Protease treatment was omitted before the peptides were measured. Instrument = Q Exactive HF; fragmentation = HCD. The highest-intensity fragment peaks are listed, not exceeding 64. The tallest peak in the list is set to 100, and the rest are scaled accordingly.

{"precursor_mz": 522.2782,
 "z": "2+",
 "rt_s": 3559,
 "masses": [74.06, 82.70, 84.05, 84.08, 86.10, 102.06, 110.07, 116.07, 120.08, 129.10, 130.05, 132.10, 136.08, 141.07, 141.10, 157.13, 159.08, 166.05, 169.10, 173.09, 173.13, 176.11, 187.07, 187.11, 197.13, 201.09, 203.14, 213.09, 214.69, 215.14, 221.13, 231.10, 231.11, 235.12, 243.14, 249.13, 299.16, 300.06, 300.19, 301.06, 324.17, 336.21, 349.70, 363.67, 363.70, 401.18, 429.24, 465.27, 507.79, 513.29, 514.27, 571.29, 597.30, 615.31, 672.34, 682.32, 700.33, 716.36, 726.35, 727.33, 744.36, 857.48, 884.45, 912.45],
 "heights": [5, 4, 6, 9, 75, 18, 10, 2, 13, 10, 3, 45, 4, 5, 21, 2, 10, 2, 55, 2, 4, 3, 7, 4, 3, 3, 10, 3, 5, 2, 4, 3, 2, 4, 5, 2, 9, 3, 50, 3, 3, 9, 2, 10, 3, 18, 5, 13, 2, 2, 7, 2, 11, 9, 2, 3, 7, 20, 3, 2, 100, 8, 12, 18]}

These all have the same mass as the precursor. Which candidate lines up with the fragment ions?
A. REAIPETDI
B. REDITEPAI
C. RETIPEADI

Option B, REDITEPAI. b and y ion matches: 2 for A, 8 for B and 3 for C.

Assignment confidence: secure
Explained peaks: 132.10 y1; 203.14 y2; 300.19 y3; 401.18 b3; 514.27 b4; 615.31 b5; 744.36 b6; 912.45 b8; 249.13 b4-NH3^2; 597.30 b5-H2O; 299.16 b5-H2O^2; 726.35 b6-H2O; 727.33 b6-NH3; 363.67 b6-H2O^2; 716.36 a6; 884.45 a8; 141.10 internal PA-CO; 169.10 internal PA; 197.13 internal IT-H2O; 213.09 internal TE-H2O; 215.14 internal IT; 231.10 internal TE; 74.06 imm T; 84.05 imm E-H2O; 86.10 imm L/I; 102.06 imm E